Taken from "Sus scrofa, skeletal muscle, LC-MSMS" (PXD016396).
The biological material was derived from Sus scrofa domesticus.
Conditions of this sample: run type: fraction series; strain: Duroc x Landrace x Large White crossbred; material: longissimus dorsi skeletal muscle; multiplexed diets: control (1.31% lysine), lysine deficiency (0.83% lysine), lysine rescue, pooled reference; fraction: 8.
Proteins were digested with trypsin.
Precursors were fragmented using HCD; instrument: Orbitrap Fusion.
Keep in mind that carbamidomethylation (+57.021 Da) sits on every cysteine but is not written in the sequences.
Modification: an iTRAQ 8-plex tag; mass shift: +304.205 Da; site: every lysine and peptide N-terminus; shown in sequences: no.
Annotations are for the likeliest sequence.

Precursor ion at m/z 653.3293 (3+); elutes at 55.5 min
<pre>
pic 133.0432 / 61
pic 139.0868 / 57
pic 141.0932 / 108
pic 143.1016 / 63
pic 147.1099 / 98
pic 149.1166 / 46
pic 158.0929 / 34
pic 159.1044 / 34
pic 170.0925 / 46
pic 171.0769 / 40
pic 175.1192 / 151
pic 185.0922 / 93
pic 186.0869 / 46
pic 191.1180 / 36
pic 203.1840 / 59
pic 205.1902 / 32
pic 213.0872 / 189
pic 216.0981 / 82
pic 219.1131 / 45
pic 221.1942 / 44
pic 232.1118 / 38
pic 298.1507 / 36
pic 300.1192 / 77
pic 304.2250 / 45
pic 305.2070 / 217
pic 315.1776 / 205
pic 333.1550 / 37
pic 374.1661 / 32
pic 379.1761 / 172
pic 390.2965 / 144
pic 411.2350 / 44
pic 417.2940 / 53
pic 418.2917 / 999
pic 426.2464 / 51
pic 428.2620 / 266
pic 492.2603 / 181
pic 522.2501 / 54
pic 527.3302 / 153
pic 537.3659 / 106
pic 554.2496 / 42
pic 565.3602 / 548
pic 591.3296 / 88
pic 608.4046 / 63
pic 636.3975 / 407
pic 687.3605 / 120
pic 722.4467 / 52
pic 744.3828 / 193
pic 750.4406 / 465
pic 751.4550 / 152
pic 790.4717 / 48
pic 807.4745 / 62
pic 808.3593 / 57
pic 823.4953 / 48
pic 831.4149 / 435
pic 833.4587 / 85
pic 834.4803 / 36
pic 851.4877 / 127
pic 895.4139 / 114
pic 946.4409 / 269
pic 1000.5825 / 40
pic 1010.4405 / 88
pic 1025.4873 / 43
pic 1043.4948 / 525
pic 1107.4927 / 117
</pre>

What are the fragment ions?
175.1192 [y1 +R], 379.1761 [y3 +GM(ox)], 492.2603 [y4 +L], 591.3296 [y5 +V], 895.4139 [y8 +SGC], 1010.4405 [y9 +D], 1107.4927 [y10 +P], 554.2496 [y10++], 565.3602 [b2 +IF], 636.3975 [b3 +A], 750.4406 [b4 +N], 851.4877 [b5 +T], 158.0929 [y1-NH3], 315.1776 [y3-CH4SO], 428.2620 [y4-CH4SO], 527.3302 [y5-CH4SO], 687.3605 [y6-CH4SO], 744.3828 [y7-CH4SO], 831.4149 [y8-CH4SO], 946.4409 [y9-CH4SO], 1043.4948 [y10-CH4SO], 522.2501 [y10-CH4SO++], 537.3659 [a2], 608.4046 [a3], 722.4467 [a4], 823.4953 [a5], 185.0922 [PD-CO internal], 186.0869 [AN internal], 191.1180 [FA-CO internal], 213.0872 [PD internal], 216.0981 [NT internal], 219.1131 [FA internal], 300.1192 [PDS internal], 333.1550 [FAN internal], 133.0432 [C(cam) immonium]

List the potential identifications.
IFANTPDSGCVLGM(ox)R, 99%